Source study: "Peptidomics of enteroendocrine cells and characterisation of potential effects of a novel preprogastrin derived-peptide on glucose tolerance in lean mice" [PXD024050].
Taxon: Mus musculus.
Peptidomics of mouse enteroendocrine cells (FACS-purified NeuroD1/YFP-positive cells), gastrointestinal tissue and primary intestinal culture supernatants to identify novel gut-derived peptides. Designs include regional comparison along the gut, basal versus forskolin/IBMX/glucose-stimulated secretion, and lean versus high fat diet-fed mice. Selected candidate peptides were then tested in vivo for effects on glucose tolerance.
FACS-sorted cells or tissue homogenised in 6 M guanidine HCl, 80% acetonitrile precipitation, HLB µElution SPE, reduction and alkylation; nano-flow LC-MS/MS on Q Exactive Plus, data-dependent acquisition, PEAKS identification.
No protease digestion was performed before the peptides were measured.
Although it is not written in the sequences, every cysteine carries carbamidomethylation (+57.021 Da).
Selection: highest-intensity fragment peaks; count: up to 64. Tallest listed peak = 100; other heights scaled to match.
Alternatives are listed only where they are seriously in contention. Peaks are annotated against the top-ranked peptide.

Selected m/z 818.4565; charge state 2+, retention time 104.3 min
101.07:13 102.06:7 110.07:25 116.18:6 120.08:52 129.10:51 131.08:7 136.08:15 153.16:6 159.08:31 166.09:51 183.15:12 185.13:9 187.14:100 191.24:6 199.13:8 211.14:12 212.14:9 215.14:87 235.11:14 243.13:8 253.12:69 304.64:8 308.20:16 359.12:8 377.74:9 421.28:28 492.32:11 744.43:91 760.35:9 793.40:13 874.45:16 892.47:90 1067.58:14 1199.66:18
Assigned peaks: a(2) 187.14; y(7) 744.43; b(8) 892.47; b(2) 215.14; y(2) 253.12; imm F 120.08; y(1) 166.09; int. AS 159.08; int. PPLI 421.28; b(11) 1199.66; int. PPL 308.20; b(8)-18 874.45; y(2)-18 235.11; b(7) 793.40; int. PL 211.14; int. PL-28 183.15; int. PPLIA 492.32; int. IA 185.13; int. LE 243.13; int. AS-28 131.08; imm E 102.06
Match: TLESFSKVPPLIASF (90%)
Modifications: none
Formula: C78H122N16O22
Calculated monoisotopic mass: 1634.8920 Da
Precursor error: +4.0 ppm
Intensity explained: 80%
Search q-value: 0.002
From protein: Glutathione S-transferase omega-1 (Gsto1, O09131)
Position in protein: 116-130
Taxon: Mus musculus
Neutral mass: 1634.898 Da
Order taken from the database: T1-L2, E3-K7, P9-L11, I12-A13